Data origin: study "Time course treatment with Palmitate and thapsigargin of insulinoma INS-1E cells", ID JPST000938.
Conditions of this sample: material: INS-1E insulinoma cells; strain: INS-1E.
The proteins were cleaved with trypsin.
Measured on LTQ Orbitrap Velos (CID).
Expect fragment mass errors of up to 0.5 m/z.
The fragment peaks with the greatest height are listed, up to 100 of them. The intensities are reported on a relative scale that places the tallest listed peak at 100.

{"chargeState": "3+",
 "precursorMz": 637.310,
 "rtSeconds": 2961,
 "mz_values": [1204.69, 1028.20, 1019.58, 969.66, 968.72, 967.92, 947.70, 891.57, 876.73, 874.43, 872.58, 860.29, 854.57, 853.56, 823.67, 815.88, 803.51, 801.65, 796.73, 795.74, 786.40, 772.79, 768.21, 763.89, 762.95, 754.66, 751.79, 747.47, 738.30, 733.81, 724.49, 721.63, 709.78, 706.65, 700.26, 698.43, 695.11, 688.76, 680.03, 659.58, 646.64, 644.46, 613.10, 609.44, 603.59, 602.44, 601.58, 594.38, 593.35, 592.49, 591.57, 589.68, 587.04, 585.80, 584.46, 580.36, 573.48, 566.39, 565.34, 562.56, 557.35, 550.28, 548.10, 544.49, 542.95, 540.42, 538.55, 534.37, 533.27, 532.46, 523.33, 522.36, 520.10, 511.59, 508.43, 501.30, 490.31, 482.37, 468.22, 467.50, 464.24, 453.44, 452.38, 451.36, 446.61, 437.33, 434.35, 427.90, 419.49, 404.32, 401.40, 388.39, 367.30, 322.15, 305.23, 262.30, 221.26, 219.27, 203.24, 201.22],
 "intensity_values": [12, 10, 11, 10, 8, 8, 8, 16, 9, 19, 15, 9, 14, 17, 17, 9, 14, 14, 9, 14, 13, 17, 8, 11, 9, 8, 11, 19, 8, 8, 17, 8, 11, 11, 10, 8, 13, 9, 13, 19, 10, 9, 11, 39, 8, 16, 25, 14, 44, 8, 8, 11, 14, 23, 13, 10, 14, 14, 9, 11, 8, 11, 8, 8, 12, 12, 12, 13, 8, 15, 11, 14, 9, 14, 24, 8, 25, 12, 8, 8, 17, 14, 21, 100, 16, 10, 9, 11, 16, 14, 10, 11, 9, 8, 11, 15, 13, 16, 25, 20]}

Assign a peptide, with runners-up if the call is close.
(itraq8)-VM(ox)FSSFGQIEEC(cam)R
Assignment confidence: near certain, 98%

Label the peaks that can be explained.
ion	m/z
b(1)	404.32
y(7)²⁺	446.61
y(3)	464.24
b(6)-H2O²⁺	501.30
y(8)²⁺	520.10
y(4)	593.35
y(4) M+1	594.38
b(9)²⁺	659.58
b(3)	698.43
b(5)	872.58
y(7)	891.57
b(6)	1019.58
b(8)	1204.69

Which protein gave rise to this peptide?
CUGBP Elav-like family member 1 (Celf1, Q4QQT3, Rattus norvegicus), residues 126 to 138; the same sequence is also encoded elsewhere (other genes: 1).

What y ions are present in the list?
y3, y4, y7 and y8.

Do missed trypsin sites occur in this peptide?
None were missed.